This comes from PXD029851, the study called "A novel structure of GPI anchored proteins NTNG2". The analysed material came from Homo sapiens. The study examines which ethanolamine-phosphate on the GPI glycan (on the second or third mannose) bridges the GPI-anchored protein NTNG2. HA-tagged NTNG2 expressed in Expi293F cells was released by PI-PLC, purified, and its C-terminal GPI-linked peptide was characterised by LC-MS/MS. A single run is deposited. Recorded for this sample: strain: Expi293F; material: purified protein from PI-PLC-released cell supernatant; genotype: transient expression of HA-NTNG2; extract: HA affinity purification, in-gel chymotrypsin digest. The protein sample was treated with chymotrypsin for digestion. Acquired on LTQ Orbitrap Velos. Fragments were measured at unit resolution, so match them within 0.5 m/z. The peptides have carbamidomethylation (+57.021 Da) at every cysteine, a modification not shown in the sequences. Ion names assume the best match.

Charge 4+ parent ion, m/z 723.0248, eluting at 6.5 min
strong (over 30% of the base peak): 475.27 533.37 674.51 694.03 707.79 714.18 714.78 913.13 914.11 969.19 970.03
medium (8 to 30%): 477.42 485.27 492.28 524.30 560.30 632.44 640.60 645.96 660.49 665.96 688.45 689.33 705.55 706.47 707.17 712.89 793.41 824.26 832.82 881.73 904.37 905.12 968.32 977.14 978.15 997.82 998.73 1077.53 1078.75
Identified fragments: 524.30 y4 | 533.37 b9(2+) | 632.44 b15(3+) | 688.45 y12(2+) | 793.41 y7 | 824.26 b7 | 832.82 y14(2+) | 881.73 y22(3+) or b14-18(2+) | 913.13 y15(2+) | 977.14 y16(2+)
Sequence: CSM(ox)REGSLQCECEHNTTGPDCGKC (99%)
Modifications: oxidation on M3 | Mass error: -0.3 ppm | Explained intensity: 25% | Backbone bonds with an ion: 8 of 23 | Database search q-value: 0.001 | Source protein: Netrin-G2 (NTNG2, Q96CW9) | Residues: 296-319 | Protein's organism: Homo sapiens | Cleavage: one end was not made by the enzyme